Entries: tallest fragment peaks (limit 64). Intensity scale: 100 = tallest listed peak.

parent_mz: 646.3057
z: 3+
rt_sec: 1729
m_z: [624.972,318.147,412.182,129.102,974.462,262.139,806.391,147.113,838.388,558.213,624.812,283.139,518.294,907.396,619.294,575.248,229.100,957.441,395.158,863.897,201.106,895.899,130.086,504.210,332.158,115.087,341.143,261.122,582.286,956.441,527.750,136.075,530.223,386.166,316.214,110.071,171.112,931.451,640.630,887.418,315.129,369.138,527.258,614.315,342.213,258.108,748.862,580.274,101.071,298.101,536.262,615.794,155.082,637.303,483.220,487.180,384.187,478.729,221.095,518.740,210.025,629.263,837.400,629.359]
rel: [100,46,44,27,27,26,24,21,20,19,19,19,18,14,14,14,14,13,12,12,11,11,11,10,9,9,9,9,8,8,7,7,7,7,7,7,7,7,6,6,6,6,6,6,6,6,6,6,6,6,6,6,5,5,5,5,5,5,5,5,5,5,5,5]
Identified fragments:
101.071	imm. Q
129.102	y1-H2O
130.086	y1-NH3
147.113	y1
262.139	y2
624.972	parent-CH4SO+++
640.630	parent-NH3+++
838.388	b14++
895.899	b15++
Candidates, best first:
1) RSLEQARM[Oxidation]EVSQEDDK | 60%
Observed mass: 1935.895 Da

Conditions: Species of origin: Homo sapiens. Experimental condition: material: brain; extract: sarkosyl-insoluble fraction; clinical group: Parkinson's disease; method: label-free LC-MS/MS, Q Exactive Plus. Digestion protease: trypsin. Method used for fragmentation: HCD.